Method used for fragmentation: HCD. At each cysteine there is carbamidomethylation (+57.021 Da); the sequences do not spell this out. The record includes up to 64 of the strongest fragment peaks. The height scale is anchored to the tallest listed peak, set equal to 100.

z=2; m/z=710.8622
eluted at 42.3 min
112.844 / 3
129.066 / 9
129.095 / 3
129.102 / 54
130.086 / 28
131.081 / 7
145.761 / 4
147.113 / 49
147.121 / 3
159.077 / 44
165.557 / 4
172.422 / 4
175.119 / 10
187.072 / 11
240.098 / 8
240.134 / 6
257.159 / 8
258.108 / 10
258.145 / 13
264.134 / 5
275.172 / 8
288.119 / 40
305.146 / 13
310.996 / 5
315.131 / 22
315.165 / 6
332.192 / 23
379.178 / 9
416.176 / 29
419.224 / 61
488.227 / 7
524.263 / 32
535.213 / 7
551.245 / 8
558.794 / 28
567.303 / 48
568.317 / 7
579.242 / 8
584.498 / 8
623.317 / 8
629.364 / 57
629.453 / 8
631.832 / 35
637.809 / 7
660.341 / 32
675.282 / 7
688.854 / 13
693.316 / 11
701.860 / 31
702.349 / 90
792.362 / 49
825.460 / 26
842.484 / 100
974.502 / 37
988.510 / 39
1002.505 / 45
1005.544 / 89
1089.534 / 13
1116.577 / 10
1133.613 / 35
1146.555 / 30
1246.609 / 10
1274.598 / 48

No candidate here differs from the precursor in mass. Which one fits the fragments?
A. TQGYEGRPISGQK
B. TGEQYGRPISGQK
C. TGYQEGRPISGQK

Final answer: B, TGEQYGRPISGQK. The matched b and y ions number 14 for A, 21 for B and 16 for C.

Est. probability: 99%
Assignments:
147.113  y1
275.172  y2
332.192  y3
419.224  y4
629.364  y6
842.484  y8
1005.544  y9
1133.613  y10
567.303  y10^2
631.832  y11^2
660.341  y12^2
159.077  b2
288.119  b3
416.176  b4
579.242  b5
792.362  b7
1002.505  b9
1089.534  b10
1146.555  b11
1274.598  b12
637.809  b12^2
129.102  y1-H2O
130.086  y1-NH3
257.159  y2-H2O
258.145  y2-NH3
315.165  y3-NH3
825.460  y8-NH3
988.510  y9-NH3
1116.577  y10-NH3
558.794  y10-NH3^2
623.317  y11-NH3^2
131.081  a2
551.245  a5
974.502  a9
701.860  precursor-H2O^2
702.349  precursor-NH3^2
187.072  int GE
240.098  int EQ-H2O
258.108  int EQ
315.131  int GEQ